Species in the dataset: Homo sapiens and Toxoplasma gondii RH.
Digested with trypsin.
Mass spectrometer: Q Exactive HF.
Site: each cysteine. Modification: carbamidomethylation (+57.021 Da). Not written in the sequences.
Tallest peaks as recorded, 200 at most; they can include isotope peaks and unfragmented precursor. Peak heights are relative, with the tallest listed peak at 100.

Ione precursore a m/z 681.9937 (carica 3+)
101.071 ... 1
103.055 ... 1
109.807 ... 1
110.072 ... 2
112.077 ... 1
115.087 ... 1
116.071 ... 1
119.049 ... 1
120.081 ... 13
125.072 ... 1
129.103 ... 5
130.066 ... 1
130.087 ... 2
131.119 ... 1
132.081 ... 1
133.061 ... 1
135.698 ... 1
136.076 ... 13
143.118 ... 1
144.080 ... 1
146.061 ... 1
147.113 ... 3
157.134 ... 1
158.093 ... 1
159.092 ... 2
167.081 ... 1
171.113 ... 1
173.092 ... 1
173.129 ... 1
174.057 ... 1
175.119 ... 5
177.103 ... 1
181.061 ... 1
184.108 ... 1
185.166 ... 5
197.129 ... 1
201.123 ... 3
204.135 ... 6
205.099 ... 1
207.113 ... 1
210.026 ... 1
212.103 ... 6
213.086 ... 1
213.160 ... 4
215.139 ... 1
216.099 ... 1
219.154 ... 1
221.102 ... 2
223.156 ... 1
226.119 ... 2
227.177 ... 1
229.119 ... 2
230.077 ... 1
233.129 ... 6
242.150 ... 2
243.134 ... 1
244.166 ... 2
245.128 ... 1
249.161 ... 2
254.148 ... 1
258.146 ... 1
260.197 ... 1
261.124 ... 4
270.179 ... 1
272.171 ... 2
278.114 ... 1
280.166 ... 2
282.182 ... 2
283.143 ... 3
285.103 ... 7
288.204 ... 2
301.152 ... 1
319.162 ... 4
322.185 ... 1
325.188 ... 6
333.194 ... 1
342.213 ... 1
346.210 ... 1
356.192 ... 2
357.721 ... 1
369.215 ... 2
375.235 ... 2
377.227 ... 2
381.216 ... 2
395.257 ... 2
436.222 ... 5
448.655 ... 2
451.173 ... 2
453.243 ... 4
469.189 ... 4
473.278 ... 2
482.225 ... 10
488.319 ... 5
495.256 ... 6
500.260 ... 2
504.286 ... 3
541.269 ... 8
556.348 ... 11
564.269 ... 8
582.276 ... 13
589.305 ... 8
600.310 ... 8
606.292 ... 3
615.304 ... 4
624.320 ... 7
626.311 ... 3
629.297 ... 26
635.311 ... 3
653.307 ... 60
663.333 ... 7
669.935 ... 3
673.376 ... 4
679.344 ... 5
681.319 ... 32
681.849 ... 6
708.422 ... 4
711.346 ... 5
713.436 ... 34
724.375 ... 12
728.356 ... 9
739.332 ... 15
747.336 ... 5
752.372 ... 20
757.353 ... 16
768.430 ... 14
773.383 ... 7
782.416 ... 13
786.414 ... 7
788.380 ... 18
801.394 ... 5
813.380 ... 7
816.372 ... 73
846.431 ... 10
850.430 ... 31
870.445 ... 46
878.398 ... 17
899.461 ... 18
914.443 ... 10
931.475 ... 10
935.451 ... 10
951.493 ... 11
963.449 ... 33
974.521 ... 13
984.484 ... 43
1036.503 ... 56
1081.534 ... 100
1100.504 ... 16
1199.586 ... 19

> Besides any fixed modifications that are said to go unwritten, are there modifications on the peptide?
Yes - oxidation on M1.

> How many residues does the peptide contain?
Length: 17 residues.

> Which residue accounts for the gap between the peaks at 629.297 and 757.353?
gap=128.056; residue=glutamine (Q); residue mass=128.059

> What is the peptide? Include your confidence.
M[+15.9949]HPSIAYFPNLQFYDGK
Certainty: 99%
Close rivals: none close

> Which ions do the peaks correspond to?
101.071 Imm-Q, 110.072 Imm-H, 120.081 Imm-F, 129.103 y1-H2O, 130.087 y1-NH3, 136.076 Imm-Y, 147.113 y1, 173.129 internal SI-CO, 184.108 internal PN-CO, 201.123 internal SI, 204.135 y2, 212.103 internal PN, 221.102 b2-CH4SO, 242.150 internal LQ, 245.128 internal FP, 285.103 b2, 301.152 y3-H2O, 319.162 y3, 325.188 internal PNL, 356.192 internal NLQ, 369.215 internal PSIA, 451.173 b4-H2O, 453.243 internal PNLQ, 469.189 b4, 482.225 y4, 541.269 y9^2+, 564.269 b5-H2O, 582.276 b5, 606.292 y10-NH3^2+, 629.297 y5, 635.311 b11-H2O^2+, 653.307 b6, 679.344 internal PSIAYF, 739.332 y6-H2O, 752.372 b7-CH4SO, 757.353 y6, 788.380 a7, 816.372 b7, 870.445 y7, 935.451 a8, 963.449 b8, 984.484 y8, 1081.534 y9